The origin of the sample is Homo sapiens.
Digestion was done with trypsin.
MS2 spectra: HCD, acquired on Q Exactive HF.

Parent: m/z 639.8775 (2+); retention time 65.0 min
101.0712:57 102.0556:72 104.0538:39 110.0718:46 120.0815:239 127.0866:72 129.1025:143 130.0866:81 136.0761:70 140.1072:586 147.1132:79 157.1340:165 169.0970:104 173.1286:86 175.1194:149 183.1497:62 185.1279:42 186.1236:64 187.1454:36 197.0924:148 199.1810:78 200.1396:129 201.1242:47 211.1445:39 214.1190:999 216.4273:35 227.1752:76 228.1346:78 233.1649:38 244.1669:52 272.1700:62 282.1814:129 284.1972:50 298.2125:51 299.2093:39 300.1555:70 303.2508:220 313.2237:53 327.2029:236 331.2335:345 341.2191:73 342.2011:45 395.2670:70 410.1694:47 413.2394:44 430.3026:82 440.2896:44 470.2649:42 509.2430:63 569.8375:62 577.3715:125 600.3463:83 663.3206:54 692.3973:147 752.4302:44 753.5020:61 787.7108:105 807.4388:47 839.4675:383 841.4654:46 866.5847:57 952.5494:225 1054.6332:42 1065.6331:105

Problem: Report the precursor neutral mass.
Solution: Evaluating 2 × (m/z − 1.00728) gives 1277.740 Da.

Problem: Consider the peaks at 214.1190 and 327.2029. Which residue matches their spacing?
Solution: Difference 113.0839, in line with leucine or isoleucine (L/I) (residue mass 113.0841).

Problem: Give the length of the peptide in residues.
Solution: Length: 10 residues.

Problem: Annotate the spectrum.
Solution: 120.0815 = Imm-F, 129.1025 = y1-H2O, 130.0866 = y1-NH3, 147.1132 = y1, 186.1236 = a2, 197.0924 = b2-NH3, 199.1810 = IL-CO internal, 200.1396 = NI-CO internal, 214.1190 = b2, 227.1752 = IL internal, 228.1346 = NI internal, 284.1972 = VK[Propionyl] internal, 299.2093 = a3, 313.2237 = y2-H2O, 327.2029 = b3, 331.2335 = y2, 341.2191 = NIL internal, 410.1694 = FDF internal, 430.3026 = y3, 440.2896 = b4, 509.2430 = FDFV internal, 577.3715 = y4, 692.3973 = y5, 839.4675 = y6, 952.5494 = y7, 1065.6331 = y8

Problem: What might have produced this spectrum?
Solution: VNILFDFVK[Propionyl]K [90%]

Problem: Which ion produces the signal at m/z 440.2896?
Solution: What appears at m/z 440.2896 is b4, namely the first 4 residues (VNIL), charge 1+.

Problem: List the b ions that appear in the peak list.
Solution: b2, b3 and b4.

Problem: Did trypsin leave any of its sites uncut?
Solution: Missed cleavages: none.